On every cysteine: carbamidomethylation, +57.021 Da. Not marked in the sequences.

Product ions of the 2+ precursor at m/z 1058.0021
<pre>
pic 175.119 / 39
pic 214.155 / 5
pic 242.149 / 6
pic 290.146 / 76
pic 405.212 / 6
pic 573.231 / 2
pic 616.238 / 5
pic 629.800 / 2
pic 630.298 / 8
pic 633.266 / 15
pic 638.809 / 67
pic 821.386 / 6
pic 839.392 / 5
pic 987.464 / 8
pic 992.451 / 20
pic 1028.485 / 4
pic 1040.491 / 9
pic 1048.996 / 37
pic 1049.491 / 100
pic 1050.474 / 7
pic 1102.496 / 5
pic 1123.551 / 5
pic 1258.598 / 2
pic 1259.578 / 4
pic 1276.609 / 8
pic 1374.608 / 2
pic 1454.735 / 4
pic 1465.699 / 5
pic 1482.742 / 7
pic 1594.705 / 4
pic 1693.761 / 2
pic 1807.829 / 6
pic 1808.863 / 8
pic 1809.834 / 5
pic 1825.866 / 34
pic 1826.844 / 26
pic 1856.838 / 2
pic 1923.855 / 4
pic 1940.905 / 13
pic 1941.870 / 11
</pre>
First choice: QLYVGYDQRPYVPMDDR - probable
Mass error: +0.2 ppm
Intensity explained: 82%
From protein: Citrate synthase (gltA, Q0RUE9)
Neutral mass: 2113.990 Da
Residues the ladder does not order: Q1-L2, V4-D7, Q8-R9, P10-V12, P13-D15
Peaks accounted for:
175.12: y1 +R
290.15: y2 +D
633.27: y5 +PMD
992.45: y8 +PYV
1276.61: y10 +QR
638.81: y10++
242.15: b2 +QL
405.21: b3 +Y
839.39: b7
1123.55: b9 +QR
1482.74: b12 +PYV
1825.87: b15 +PMD
616.24: y5-NH3
1258.60: y10-H2O
1259.58: y10-NH3
629.80: y10-H2O++
630.30: y10-NH3++
1374.61: y11-NH3
1594.71: y13-NH3
1693.76: y14-NH3
1856.84: y15-NH3
821.39: b7-H2O
1465.70: b12-NH3
1923.86: b16-NH3
214.16: a2
1454.74: a12
1049.00: p-H2O++
1049.49: p-NH3++

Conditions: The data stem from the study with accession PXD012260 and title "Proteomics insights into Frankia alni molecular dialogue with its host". In terms of species, the sample is from Frankia alni ACN14a. Proteomic profiling of the nitrogen-fixing actinobacterium Frankia alni ACN14a to define proteins involved in its molecular dialogue with its actinorhizal plant host. The sample: strain: ACN14a. The proteins were cleaved with trypsin. For these measurements the instrument was Q Exactive.